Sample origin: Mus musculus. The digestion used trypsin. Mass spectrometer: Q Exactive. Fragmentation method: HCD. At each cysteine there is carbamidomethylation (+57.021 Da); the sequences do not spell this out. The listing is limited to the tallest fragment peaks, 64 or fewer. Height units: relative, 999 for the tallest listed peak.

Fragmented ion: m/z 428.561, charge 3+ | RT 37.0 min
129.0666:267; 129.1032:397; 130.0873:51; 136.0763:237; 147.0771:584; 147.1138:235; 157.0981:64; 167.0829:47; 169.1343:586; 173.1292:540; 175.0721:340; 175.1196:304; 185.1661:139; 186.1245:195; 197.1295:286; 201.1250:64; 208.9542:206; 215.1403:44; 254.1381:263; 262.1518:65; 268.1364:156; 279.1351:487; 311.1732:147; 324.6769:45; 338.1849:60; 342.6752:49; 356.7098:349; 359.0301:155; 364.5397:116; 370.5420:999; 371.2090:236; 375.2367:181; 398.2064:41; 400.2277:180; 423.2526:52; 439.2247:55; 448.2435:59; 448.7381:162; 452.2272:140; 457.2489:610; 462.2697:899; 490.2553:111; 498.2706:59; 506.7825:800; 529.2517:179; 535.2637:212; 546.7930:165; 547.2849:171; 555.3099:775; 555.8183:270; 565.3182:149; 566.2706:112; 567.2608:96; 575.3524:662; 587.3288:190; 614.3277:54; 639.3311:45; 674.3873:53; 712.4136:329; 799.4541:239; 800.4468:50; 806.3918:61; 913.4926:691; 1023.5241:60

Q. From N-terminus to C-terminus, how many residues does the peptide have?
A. Residue count: 12.

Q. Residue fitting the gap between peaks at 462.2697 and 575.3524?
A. The step is 113.0827; leucine or isoleucine (L/I) has residue mass 113.0841 and matches it.

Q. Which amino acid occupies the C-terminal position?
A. Arginine, symbol R.

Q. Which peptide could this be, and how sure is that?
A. SSPVNSHLSLSR
Confidence: almost certain
Alternatives: none in contention

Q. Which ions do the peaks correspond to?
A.
* 175.1196 = y1
* 262.1518 = y2
* 375.2367 = y3
* 462.2697 = y4
* 575.3524 = y5
* 712.4136 = y6
* 356.7098 = y6 2+
* 400.2277 = y7 2+
* 913.4926 = y8
* 457.2489 = y8 2+
* 506.7825 = y9 2+
* 555.3099 = y10 2+
* 370.5420 = y10 3+
* 175.0721 = b2
* 448.2435 = y8-H2O 2+
* 448.7381 = y8-NH3 2+
* 498.2706 = y9-NH3 2+
* 546.7930 = y10-NH3 2+
* 147.0771 = a2
* 169.1343 = PV-CO internal
* 173.1292 = LS-CO internal
* 197.1295 = PV internal
* 201.1250 = LS internal
* 311.1732 = PVN internal
* 338.1849 = SHL internal
* 398.2064 = SPVN internal
* 452.2272 = NSHL internal
* 535.2637 = PVNSH internal